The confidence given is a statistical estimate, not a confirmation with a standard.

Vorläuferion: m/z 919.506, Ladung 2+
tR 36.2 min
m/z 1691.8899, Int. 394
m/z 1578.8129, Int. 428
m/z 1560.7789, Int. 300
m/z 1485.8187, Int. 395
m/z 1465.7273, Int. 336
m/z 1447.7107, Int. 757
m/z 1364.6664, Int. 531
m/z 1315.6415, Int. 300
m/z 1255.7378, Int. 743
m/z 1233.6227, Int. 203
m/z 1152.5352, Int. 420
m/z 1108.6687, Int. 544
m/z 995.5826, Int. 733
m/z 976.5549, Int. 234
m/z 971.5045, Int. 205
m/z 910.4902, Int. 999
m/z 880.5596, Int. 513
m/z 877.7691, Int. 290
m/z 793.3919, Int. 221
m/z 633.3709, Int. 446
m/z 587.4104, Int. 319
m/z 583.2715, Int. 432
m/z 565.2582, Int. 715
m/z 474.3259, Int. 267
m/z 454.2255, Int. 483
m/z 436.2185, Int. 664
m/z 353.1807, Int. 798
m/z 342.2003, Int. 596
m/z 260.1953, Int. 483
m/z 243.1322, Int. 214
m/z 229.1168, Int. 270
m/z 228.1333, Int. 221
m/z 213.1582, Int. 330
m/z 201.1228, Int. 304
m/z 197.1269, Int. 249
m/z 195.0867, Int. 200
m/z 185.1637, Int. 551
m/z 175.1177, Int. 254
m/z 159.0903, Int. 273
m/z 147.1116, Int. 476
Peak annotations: y_1+ (147.11) | int(VL-CO) (185.16) | int(HG) (195.09) | a_2+ (197.13) | int(LD-CO) (201.12) | int(VL) (213.16) | int(LD) (229.12) | y_2+ (260.20) | b_3+ (353.18) | b_4-H2O+ (436.22) | b_4+ (454.23) | y_4+ (474.33) | b_5-H2O+ (565.26) | b_5+ (583.27) | y_5+ (587.41) | y_8+ (880.56) | p-H2O++ (910.49) | y_9+ (995.58) | y_10+ (1108.67) | b_10+ (1152.54) | y_11+ (1255.74) | b_12+ (1364.67) | b_13-H2O+ (1447.71) | b_13+ (1465.73) | y_13+ (1485.82) | b_14+ (1578.81) | b_15+ (1691.89)
Potential peptides:
1) (-17.03)-QLQTEFLDHGVLTLLK (confidence 0.99)
Mods: cyclisation to pyroglutamate on the N-terminus
Intensity explained: 78%
Cleavages seen: 12 of 15

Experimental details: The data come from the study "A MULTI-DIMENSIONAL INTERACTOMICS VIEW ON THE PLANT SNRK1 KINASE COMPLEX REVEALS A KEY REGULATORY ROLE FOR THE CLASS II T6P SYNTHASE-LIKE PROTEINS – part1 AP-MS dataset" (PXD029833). The sample was sourced from Arabidopsis thaliana. The proteins were cleaved with trypsin.